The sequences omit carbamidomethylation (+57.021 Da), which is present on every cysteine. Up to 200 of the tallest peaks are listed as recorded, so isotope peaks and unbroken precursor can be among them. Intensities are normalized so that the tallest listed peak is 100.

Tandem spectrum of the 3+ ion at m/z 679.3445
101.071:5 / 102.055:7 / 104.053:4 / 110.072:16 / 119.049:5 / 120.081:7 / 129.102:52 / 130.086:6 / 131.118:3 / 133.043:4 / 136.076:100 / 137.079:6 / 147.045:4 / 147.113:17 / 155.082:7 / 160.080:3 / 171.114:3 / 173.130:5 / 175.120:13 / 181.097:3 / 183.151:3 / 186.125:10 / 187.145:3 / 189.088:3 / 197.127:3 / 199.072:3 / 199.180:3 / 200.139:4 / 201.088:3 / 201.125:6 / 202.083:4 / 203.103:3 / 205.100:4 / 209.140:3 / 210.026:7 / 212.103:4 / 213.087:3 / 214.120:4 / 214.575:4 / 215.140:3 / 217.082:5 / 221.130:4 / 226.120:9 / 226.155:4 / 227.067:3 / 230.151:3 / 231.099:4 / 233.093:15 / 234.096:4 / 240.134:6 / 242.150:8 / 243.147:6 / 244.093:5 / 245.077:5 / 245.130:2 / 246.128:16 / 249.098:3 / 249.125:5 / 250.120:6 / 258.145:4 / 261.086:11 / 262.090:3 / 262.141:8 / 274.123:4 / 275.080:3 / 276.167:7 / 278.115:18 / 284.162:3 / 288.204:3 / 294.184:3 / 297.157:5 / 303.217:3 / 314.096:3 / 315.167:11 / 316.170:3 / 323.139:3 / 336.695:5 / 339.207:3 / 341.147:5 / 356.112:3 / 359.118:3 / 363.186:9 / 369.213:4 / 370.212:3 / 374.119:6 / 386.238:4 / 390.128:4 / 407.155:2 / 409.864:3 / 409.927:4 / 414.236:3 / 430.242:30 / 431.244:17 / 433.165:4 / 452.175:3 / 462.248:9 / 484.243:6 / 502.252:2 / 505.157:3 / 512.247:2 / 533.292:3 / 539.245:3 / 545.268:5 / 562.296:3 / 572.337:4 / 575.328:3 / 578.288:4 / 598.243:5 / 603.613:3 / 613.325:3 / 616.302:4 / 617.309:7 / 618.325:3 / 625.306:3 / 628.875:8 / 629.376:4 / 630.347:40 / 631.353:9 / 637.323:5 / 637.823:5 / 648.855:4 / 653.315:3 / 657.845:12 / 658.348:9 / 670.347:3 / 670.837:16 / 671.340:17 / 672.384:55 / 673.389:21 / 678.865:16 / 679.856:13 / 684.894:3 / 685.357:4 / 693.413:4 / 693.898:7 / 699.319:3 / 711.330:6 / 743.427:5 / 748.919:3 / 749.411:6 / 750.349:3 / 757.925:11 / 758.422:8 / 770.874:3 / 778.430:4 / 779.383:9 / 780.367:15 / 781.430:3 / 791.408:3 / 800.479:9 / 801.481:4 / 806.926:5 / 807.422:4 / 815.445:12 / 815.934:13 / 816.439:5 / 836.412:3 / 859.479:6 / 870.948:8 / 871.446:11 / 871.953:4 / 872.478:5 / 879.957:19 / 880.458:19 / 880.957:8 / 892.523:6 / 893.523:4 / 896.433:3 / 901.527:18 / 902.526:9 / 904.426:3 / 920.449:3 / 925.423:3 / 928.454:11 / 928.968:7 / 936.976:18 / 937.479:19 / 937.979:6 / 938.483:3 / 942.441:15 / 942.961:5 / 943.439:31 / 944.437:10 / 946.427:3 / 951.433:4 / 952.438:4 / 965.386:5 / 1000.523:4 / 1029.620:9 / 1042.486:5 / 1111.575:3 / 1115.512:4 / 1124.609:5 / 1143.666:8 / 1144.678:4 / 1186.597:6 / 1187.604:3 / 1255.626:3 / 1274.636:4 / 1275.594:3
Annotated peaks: 136.076 imm(Y), 672.384 y_5, 673.389 y_5 iso1, 937.479 y_15 2+ iso1, 879.957 y_14 2+, 880.458 y_14 2+ iso1, 936.976 y_15 2+, 278.115 b_2, 901.527 y_7, 175.120 y_1, 871.446 y_14-NH3 2+, 757.925 y_12 2+, 261.086 b_2-NH3, 902.526 y_7 iso1, 779.383 b_13-NH3 2+, 800.479 y_6, 462.248 y_3, 1029.620 y_8, 1143.666 y_9, 628.875 y_10 2+, 758.422 y_12 2+ iso1, 870.948 y_14-H2O 2+, 880.957 y_14 2+ iso2, 276.167 y_2, 102.055 imm(E), 250.120 a_2, 137.079 imm(Y) iso1, 374.119 internal-EDE, 937.979 y_15 2+ iso2, 749.411 y_12-NH3 2+, 806.926 y_13-NH3 2+, 336.695 y_5 2+, 871.953 y_14-NH3 2+ iso1, 390.128 b_3-NH3, 1144.678 y_9 iso1, 572.337 y_9 2+, 801.481 y_6 iso1, 807.422 y_13-NH3 2+ iso1, 629.376 y_10 2+ iso1, 505.157 b_4-NH3, 684.894 y_11-NH3 2+, 748.919 y_12-H2O 2+, 262.090 b_2-NH3 iso1, 356.112 internal-EDE-H2O, 938.483 y_15 2+ iso3, 575.328 y_4, 359.118 internal-NED, 407.155 b_3
Best candidate: YNEDEELNKTKPLWTR
Confidence: fairly high
PTMs: none; Precursor mass error: +5.2 ppm; Matched intensity: 36%; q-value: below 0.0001; Protein: Histidine kinase/HSP90-like ATPase domain-containing protein (DPMN_094843, A0A9D4L5F0)

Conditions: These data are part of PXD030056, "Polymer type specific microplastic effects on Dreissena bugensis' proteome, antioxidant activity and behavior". Sample source (organism): Dreissena rostriformis bugensis. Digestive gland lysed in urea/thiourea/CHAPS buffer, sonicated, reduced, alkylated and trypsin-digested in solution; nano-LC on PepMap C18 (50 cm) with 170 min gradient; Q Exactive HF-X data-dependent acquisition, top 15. Conditions of this sample: material: digestive gland. The digestion used trypsin. Spectrometer: Q Exactive HF-X.